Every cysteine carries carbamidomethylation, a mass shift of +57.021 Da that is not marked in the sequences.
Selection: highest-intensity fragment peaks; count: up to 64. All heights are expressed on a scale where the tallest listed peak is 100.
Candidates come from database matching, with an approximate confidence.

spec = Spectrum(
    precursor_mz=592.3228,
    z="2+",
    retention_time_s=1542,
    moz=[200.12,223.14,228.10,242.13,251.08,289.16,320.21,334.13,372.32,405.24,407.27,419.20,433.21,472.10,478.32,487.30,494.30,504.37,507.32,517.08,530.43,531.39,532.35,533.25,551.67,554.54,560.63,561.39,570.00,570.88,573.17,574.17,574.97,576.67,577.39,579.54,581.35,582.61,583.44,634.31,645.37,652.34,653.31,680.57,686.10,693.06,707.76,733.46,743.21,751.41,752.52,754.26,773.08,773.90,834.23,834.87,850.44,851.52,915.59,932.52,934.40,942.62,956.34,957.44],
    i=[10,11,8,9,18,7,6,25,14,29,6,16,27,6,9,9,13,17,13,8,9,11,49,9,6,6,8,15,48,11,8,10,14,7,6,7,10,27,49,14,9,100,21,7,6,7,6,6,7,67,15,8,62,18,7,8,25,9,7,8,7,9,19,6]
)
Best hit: IGYVVGTSM[+15.9949]LK
Confidence: 99%
Other contenders: none
Mods: oxidation on M9
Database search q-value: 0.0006
Protein match: 30S Ribosomal protein S17, putative (Tb09.211.2580, Q38DP8)
Organism: Trypanosoma brucei
Peak annotations: 407.27 y3, 494.30 y4, 652.34 y6, 751.41 y7, 850.44 y8, 507.32 y9^2, 334.13 b3, 433.21 b4, 532.35 b5, 242.13 y2-H2O, 577.39 y5-H2O, 289.16 y5-H2O^2, 634.31 y6-H2O, 733.46 y7-H2O, 405.24 a4, 504.37 a5, 583.44 precursor-H2O^2, 533.25 b5+i, 653.31 y6+i, 752.52 y7+i, 851.52 y8+i

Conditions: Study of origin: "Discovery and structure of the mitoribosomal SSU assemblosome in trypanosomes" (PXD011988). In terms of species, the sample is from Trypanosoma brucei brucei TREU927. Sample details: strain: TREU927; material: affinity-purified mitoribosomal small subunit assembly intermediate. Proteins were cut into peptides with trypsin. Recorded on LTQ Orbitrap Elite. Expect fragment mass errors of up to 0.5 m/z.